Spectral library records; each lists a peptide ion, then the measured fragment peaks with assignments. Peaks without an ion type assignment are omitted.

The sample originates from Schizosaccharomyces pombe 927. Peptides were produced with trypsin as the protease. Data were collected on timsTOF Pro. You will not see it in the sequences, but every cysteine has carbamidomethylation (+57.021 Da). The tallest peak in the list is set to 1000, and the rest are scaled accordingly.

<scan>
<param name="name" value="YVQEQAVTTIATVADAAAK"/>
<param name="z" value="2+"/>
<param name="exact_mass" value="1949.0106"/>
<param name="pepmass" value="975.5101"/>
<masses>289.1839 386.1660 391.1961 475.2475 546.2845 631.2773 645.3563 648.2993 719.3363 746.4037 817.4460 818.4059 835.9383 844.4485 844.9486 930.5173 1031.5602 1132.6294 1430.7621</masses>
<heights>102 153 628 130 246 147 134 641 423 462 1000 516 156 142 173 177 507 581 116</heights>
<assignment>"y3" "int(QEQ)" "b3" "y5" "y6" "b5-NH3" "y7" "b5" "b6" "y8" "y9" "b7" "y17-NH3++" "y17++" "y17++ 13C" "y10" "y11" "y12" "y15"</assignment>
</scan>
How sure: 0.99

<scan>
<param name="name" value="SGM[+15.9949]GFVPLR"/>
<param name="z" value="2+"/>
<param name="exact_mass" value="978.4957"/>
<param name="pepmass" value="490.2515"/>
<masses>349.1137 368.2273 385.2543 432.1855 481.7389 484.3220 631.3948 688.4141 771.4503</masses>
<heights>42 215 427 35 33 338 185 1000 117</heights>
<assignment>"b4" "y3-NH3" "y3" "b5-CH4SO" "p-NH3++" "y4" "y5" "y6" "y7-CH4SO"</assignment>
</scan>
How sure: 0.99

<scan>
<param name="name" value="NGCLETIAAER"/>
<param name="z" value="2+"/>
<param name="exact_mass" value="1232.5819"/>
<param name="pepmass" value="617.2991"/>
<masses>274.1229 332.0987 375.1982 446.2373 557.2017 559.3224 643.3499 660.3671 771.3994 789.4123 884.4912 902.4951</masses>
<heights>79 423 146 317 58 281 87 821 89 1000 76 729</heights>
<assignment>"int(CL)" "b3" "y3" "y4" "b5-NH3" "y5" "y6-NH3" "y6" "y7-H2O" "y7" "y8-H2O" "y8"</assignment>
</scan>
How sure: 0.99